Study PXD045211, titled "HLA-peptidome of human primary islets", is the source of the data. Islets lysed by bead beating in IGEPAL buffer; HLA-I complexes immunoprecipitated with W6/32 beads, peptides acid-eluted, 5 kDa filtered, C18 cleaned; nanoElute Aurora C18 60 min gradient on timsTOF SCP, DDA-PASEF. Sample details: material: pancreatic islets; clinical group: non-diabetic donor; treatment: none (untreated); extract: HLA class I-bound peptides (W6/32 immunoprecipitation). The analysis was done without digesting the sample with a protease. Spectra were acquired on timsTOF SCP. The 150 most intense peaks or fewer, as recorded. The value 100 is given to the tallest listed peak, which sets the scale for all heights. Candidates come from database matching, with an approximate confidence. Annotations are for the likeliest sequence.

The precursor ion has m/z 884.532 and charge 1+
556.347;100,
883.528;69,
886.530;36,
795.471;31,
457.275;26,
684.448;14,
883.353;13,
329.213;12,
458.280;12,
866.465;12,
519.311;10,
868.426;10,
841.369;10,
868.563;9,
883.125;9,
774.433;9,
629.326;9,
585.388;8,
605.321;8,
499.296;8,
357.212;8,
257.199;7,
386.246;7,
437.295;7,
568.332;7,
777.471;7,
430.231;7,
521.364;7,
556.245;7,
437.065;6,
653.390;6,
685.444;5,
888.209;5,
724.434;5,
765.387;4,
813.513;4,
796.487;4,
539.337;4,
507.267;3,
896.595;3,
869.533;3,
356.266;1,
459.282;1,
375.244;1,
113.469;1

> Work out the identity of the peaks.
257.199	internal-KK
356.266	internal-VKK
357.212	internal-EVK
457.275	y_5
458.280	y_5 iso1
459.282	y_5 iso2
539.337	b_5-NH3
556.347	b_5
568.332	y_6-NH3
585.388	y_6
653.390	b_6
684.448	y_7
685.444	y_7 iso1
724.434	b_7
777.471	b_8-H2O
795.471	b_8
796.487	y_8-NH3
813.513	y_8

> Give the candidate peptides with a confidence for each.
{"AEVKKPAAA": 0.99}

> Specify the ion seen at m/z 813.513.
That peak, m/z 813.513, is y_8: the last 8 residues (EVKKPAAA), charge 1+.

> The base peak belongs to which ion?
m/z 556.347 is identified as b_5, representing the first 5 residues (AEVKK), charge 1+.